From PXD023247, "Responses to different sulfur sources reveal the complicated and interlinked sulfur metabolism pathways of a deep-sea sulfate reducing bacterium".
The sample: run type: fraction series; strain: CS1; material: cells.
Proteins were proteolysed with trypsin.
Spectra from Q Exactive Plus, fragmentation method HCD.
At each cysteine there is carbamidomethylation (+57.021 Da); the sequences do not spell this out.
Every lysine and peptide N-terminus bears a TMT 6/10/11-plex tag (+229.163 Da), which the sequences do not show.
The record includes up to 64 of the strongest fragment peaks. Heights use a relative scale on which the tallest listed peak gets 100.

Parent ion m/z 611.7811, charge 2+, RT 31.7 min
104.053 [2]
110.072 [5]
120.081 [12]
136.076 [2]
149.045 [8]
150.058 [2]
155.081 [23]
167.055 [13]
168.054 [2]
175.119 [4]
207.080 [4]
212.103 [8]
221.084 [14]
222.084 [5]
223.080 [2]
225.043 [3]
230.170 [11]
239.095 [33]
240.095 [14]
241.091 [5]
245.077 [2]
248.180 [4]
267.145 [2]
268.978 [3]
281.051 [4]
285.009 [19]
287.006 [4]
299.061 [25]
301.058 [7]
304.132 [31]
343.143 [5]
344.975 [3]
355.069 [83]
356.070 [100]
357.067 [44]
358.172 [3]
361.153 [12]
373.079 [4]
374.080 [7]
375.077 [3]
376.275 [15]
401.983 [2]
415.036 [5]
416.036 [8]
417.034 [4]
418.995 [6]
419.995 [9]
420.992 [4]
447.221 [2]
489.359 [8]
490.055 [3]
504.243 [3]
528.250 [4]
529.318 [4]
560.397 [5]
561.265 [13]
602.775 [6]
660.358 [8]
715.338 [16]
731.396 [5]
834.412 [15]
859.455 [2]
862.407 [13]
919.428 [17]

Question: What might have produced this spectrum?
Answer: GCGGPGFGPGM
How sure: almost certain
Alternative assignments: none in contention

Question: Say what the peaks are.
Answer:
104.053: Imm-M
120.081: Imm-F
150.058: y1
207.080: y2
230.170: whole tag
304.132: y3
343.143: y4-H2O
361.153: y4
447.221: b2
504.243: b3
561.265: b4
602.775: precursor-H2O^2
715.338: b6
834.412: a7
862.407: b7
919.428: b8